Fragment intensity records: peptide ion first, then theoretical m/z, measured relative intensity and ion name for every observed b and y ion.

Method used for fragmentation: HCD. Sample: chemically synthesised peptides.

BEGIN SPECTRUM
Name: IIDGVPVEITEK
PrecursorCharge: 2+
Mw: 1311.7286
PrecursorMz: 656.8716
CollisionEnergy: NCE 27
M/Z, int, assignment
227.18, 170, b(2)+
342.20, 60, b(3)+
377.20, 40, y(3)+
399.22, 100, b(4)+
408.23, 20, y(7)++
490.29, 30, y(4)+
498.29, 80, b(5)+
619.33, 20, y(5)+
815.45, 999, y(7)+
914.52, 30, y(8)+
971.54, 110, y(9)+
1086.57, 589, y(10)+
1199.65, 40, y(11)+
END SPECTRUM

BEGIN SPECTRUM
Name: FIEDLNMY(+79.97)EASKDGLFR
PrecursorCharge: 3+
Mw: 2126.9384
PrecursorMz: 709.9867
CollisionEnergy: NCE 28
M/Z, int, assignment
175.12, 110, y(1)+
261.16, 290, b(2)+
322.19, 30, y(2)+
492.29, 130, y(4)+
505.23, 60, b(4)+
607.32, 120, y(5)+
633.28, 120, y(10)++
698.80, 190, y(11)++
735.41, 30, y(6)+
755.82, 529, y(12)++
812.37, 310, y(13)++
822.45, 110, y(7)+
869.88, 559, y(14)++
893.48, 110, y(8)+
934.40, 999, y(15)++
990.94, 130, y(16)++
1022.53, 130, y(9)+
1265.56, 130, y(10)+
END SPECTRUM

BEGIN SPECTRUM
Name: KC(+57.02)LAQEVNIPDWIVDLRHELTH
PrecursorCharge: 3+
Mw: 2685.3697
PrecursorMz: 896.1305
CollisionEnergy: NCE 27
M/Z, int, assignment
156.08, 999, y(1)+
257.12, 333, y(2)+
453.25, 333, y(7)++
709.88, 333, y(11)++
815.92, 666, y(13)++
872.46, 166, y(14)++
929.48, 333, y(15)++
943.47, 166, b(8)+
979.02, 333, y(16)++
1020.52, 166, y(8)+
1043.54, 333, y(17)++
1056.55, 333, b(9)+
1119.59, 166, y(9)+
1143.09, 333, y(19)++
1199.63, 166, y(20)++
1215.63, 166, b(20)++
1266.16, 333, b(21)++
END SPECTRUM

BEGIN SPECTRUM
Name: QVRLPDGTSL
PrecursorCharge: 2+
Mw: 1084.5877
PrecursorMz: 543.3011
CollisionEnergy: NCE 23
M/Z, int, assignment
132.10, 300, y(1)+
219.13, 999, y(2)+
228.13, 80, b(2)+
320.18, 50, y(3)+
377.20, 20, y(4)+
383.71, 20, b(7)++
384.24, 60, b(3)+
434.24, 250, b(8)++
477.75, 569, b(9)++
497.32, 180, b(4)+
589.28, 160, y(6)+
594.37, 20, b(5)+
702.37, 40, y(7)+
709.40, 130, b(6)+
766.42, 110, b(7)+
858.47, 200, y(8)+
867.47, 739, b(8)+
954.50, 280, b(9)+
END SPECTRUM

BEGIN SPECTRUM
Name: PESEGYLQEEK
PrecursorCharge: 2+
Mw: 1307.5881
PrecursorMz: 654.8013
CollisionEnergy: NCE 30
M/Z, int, assignment
147.11, 160, y(1)+
227.10, 569, b(2)+
276.16, 100, y(2)+
314.13, 190, b(3)+
405.20, 120, y(3)+
443.18, 100, b(4)+
500.20, 30, b(5)+
533.26, 170, y(4)+
646.34, 220, y(5)+
663.26, 100, b(6)+
776.35, 50, b(7)+
809.40, 90, y(6)+
866.43, 380, y(7)+
904.40, 50, b(8)+
995.47, 170, y(8)+
1033.45, 30, b(9)+
1082.50, 999, y(9)+
1162.49, 20, b(10)+
1211.54, 390, y(10)+
END SPECTRUM

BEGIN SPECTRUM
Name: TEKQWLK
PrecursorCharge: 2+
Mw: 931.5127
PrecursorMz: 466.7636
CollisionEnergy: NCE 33
M/Z, int, assignment
147.11, 999, y(1)+
231.10, 110, b(2)+
260.20, 390, y(2)+
351.72, 60, y(5)++
446.28, 180, y(3)+
487.25, 90, b(4)+
574.33, 140, y(4)+
673.33, 60, b(5)+
702.43, 370, y(5)+
786.41, 90, b(6)+
831.47, 80, y(6)+
END SPECTRUM

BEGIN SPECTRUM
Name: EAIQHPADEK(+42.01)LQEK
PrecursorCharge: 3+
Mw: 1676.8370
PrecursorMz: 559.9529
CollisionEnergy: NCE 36
M/Z, int, assignment
147.11, 170, y(1)+
201.09, 130, b(2)+
259.15, 20, y(4)++
276.16, 260, y(2)+
404.21, 200, y(3)+
517.30, 569, y(4)+
550.29, 230, y(9)++
618.81, 190, y(10)++
682.84, 40, y(11)++
687.40, 250, y(5)+
739.39, 40, y(12)++
774.90, 40, y(13)++
816.45, 150, y(6)+
931.47, 170, y(7)+
1002.51, 160, y(8)+
1099.56, 999, y(9)+
1236.62, 20, y(10)+
END SPECTRUM

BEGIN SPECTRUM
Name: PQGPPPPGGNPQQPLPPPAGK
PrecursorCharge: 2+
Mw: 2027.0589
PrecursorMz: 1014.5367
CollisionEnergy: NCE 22
M/Z, int, assignment
566.33, 999, y(6)+
776.47, 143, y(8)+
824.94, 143, y(17)++
873.47, 428, y(18)++
901.98, 714, y(19)++
1462.74, 714, b(15)+
END SPECTRUM

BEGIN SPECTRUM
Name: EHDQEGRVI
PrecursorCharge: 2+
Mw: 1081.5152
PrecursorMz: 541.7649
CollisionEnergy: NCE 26
M/Z, int, assignment
132.10, 30, y(1)+
231.17, 60, y(2)+
267.11, 490, b(2)+
382.14, 140, b(3)+
387.27, 20, y(3)+
426.68, 80, b(7)++
444.29, 320, y(4)+
476.22, 220, b(8)++
477.24, 480, y(8)++
510.19, 40, b(4)+
573.34, 220, y(5)+
639.24, 70, b(5)+
701.39, 290, y(6)+
816.42, 999, y(7)+
END SPECTRUM

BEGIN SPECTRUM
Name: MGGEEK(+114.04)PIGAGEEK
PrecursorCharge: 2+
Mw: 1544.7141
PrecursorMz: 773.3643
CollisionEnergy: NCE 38
M/Z, int, assignment
147.11, 90, y(1)+
189.07, 100, b(2)+
246.09, 150, b(3)+
276.16, 170, y(2)+
375.13, 90, b(4)+
405.20, 20, y(3)+
462.22, 230, y(4)+
504.18, 60, b(5)+
521.78, 20, y(9)++
533.26, 110, y(5)+
590.28, 619, y(6)+
650.82, 20, y(11)++
703.36, 130, y(7)+
746.31, 50, b(6)+
800.41, 999, y(8)+
956.45, 10, b(8)+
1042.55, 100, y(9)+
1171.60, 30, y(10)+
1414.68, 10, y(13)+
END SPECTRUM

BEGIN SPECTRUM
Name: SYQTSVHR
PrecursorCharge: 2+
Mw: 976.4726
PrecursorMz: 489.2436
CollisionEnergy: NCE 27
M/Z, int, assignment
175.12, 180, y(1)+
251.10, 340, b(2)+
300.17, 10, y(5)++
312.18, 160, y(2)+
364.20, 350, y(6)++
379.16, 120, b(3)+
411.25, 120, y(3)+
445.73, 190, y(7)++
498.28, 410, y(4)+
599.33, 999, y(5)+
727.38, 959, y(6)+
803.37, 30, b(7)+
END SPECTRUM

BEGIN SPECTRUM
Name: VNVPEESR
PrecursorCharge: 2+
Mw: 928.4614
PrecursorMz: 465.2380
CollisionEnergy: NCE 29
M/Z, int, assignment
175.12, 10, y(1)+
214.12, 689, b(2)+
262.15, 60, y(2)+
309.15, 150, y(5)++
313.19, 70, b(3)+
358.68, 30, y(6)++
391.19, 30, y(3)+
520.24, 60, y(4)+
617.29, 999, y(5)+
716.36, 180, y(6)+
830.40, 70, y(7)+
END SPECTRUM